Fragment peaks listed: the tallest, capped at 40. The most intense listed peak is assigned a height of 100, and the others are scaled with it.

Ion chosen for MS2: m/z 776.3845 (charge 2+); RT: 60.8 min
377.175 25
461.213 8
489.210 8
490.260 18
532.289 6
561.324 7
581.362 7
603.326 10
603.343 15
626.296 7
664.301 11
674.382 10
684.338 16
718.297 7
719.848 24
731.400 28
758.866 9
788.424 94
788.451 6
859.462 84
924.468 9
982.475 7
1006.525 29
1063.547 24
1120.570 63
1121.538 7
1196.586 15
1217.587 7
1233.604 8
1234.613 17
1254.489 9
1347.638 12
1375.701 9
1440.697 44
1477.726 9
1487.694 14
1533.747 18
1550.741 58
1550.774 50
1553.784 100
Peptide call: SVMNGGFAGGALISDR
Confidence: 99%
Modified residues: none | Chemical formula: C65H106N20O22S | Mass error: +2.1 ppm | Intensity explained: 49% | Backbone bonds with an ion: 11 of 15 | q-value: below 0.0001 | Observed mass: 1550.754 Da
Interpreted peaks: 377.175: y3 +SDR, 490.260: y4 +I, 603.343: y5 +L, 674.382: y6 +A, 731.400: y7 +G, 788.424: y8 +G, 859.462: y9 +A, 1006.525: y10 +F, 1063.547: y11 +G, 1120.570: y12 +G, 1234.613: y13 +N, 489.210: b5, 1217.587: y13-NH3, 1347.638: y14-H2O, 461.213: a5

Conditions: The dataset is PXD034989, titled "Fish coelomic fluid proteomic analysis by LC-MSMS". Protease for the digest: trypsin. MS used: timsTOF Pro.